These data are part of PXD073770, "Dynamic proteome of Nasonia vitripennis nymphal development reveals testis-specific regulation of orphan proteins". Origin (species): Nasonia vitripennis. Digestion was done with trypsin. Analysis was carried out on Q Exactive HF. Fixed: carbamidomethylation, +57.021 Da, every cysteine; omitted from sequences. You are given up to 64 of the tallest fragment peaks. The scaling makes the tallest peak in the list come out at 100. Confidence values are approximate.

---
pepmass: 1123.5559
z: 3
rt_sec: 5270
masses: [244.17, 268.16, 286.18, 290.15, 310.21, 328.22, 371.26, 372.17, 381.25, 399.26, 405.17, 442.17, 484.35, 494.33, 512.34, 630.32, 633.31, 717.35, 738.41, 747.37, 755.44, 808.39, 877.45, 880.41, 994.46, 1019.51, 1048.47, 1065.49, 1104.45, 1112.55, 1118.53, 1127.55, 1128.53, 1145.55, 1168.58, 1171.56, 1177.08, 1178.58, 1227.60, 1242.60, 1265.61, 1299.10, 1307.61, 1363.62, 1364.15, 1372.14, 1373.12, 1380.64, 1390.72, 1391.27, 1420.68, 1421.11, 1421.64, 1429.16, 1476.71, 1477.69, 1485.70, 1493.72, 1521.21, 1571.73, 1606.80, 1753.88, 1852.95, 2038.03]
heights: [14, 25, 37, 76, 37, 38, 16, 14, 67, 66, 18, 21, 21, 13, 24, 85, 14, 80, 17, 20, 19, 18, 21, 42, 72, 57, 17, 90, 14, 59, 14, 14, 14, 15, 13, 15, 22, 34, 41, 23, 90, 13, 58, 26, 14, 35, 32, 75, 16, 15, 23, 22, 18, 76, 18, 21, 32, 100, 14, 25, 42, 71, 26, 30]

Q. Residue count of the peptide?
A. Number of residues: 29.

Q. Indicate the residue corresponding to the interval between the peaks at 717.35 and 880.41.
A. The spacing comes out at 163.06. That corresponds to tyrosine (Y), residue mass 163.06.

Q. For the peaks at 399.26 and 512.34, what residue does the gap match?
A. The two peaks differ by 113.08; this matches leucine or isoleucine (L/I), residue mass 113.08.

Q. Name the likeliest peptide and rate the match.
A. LLTALNECTEWGQVFILDSLANYSPKDDR
Estimated probability: 99%

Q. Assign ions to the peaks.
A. internal-LTA-H2O (268.16) | internal-LTA (286.18) | y2 (290.15) | b3-H2O (310.21) | b3 (328.22) | a4 (371.26) | internal-WGQ (372.17) | b4-H2O (381.25) | b4 (399.26) | y3 (405.17) | a5 (484.35) | b5-H2O (494.33) | b5 (512.34) | y5 (630.32) | y11^2+ (633.31) | y6 (717.35) | b7-NH3 (738.41) | y13^2+ (747.37) | b7 (755.44) | y7 (880.41) | y8 (994.46) | y18^2+ (1019.51) | y9-NH3 (1048.47) | y9 (1065.49) | y19^2+ (1112.55) | b10-H2O (1127.55) | b10-NH3 (1128.53) | b10 (1145.55) | y20^2+ (1177.08) | y10 (1178.58) | y21^2+ (1227.60) | y11 (1265.61) | y22-NH3^2+ (1299.10) | y22^2+ (1307.61) | y23^2+ (1372.14) | y12 (1380.64) | y24^2+ (1429.16) | y13-NH3 (1476.71) | y25^2+ (1485.70) | y13 (1493.72) | y26^2+ (1521.21) | y27^2+ (1571.73) | y14 (1606.80) | y15 (1753.88) | y16 (1852.95) | y18 (2038.03)

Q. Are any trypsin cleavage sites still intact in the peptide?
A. The enzyme failed to cut after K26, giving a count of 1.

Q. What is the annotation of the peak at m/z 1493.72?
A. That peak, m/z 1493.72, is y13: the last 13 residues (LDSLANYSPKDDR), charge 1+.

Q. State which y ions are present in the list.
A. y2, y3, y5, y6, y7, y8, y9, y10, y11, y12, y13, y14, y15, y16, y18, y19, y20, y21, y22, y23, y24, y25, y26 and y27.

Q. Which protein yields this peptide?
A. AP complex subunit beta (A0A7M7IQT8), residues 217 to 245 (not unique: other genes encoding it, 1).